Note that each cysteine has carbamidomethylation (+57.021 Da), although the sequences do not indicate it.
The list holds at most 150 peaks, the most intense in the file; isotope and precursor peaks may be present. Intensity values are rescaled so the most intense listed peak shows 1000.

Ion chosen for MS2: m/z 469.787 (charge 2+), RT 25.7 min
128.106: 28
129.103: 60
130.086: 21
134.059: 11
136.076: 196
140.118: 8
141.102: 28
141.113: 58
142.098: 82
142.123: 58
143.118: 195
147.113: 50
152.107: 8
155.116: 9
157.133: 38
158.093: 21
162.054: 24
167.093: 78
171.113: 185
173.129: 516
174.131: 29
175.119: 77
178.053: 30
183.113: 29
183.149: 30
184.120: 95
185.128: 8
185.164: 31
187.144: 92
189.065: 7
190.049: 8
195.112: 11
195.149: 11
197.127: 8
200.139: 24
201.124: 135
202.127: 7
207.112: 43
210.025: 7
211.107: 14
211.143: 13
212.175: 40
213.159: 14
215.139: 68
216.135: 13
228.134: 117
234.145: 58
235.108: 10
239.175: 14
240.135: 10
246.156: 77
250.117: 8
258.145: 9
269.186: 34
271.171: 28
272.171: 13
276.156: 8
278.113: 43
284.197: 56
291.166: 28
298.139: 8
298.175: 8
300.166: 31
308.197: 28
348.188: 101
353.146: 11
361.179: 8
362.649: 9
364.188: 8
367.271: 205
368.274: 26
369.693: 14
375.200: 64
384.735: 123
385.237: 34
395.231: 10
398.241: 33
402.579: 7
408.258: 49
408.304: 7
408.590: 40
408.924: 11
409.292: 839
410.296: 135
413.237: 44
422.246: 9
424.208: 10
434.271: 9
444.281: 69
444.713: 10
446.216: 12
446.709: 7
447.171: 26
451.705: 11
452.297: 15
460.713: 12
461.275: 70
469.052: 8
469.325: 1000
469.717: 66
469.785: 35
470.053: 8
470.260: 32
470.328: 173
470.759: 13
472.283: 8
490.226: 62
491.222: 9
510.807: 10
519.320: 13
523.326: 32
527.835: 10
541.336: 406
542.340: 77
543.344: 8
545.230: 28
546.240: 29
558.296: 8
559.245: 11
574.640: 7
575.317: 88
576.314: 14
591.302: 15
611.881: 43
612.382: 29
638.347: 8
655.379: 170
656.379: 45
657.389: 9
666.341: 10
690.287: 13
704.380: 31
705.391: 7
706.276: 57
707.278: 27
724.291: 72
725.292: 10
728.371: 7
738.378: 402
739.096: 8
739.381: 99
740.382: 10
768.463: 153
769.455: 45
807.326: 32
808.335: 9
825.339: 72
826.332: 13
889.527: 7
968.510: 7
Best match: AVINPPLSK
Conf.: 99%
Alternative assignments: none
Calculated mass: 937.5597 Da
Matched intensity: 24%
Cleavages seen: 7 of 8
Species: Dictyostelium discoideum
Residues the ladder does not order: P6-L7
Annotation: 129.103 [y1-H2O], 130.086 [y1-NH3], 143.118 [a2], 147.113 [y1], 171.113 [b2], 216.135 [y2-H2O], 234.145 [y2], 271.171 [y5++], 284.197 [b3], 298.175 [internal PLS], 308.197 [internal PPL], 384.735 [y7++], 385.237 [y7++ iso1], 395.231 [internal PPLS], 398.241 [b4], 434.271 [y8++], 444.281 [y4], 461.275 [p-NH3++], 469.785 [p++], 523.326 [y5-H2O], 541.336 [y5], 542.340 [y5 iso1], 543.344 [y5 iso2], 575.317 [b6-NH3], 638.347 [y6-NH3], 655.379 [y6], 656.379 [y6 iso1], 768.463 [y7]

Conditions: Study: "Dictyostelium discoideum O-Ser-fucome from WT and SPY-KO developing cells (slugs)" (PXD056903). Organism: Dictyostelium discoideum. Conditions of this sample: strain: AX3; genotype: wild type; treatment: immunoprecipitation with anti-O-Ser-fucose antibody; extract: anti-FOS immunoprecipitate. The enzyme used for digestion was trypsin. Setup: Q Exactive Plus, HCD.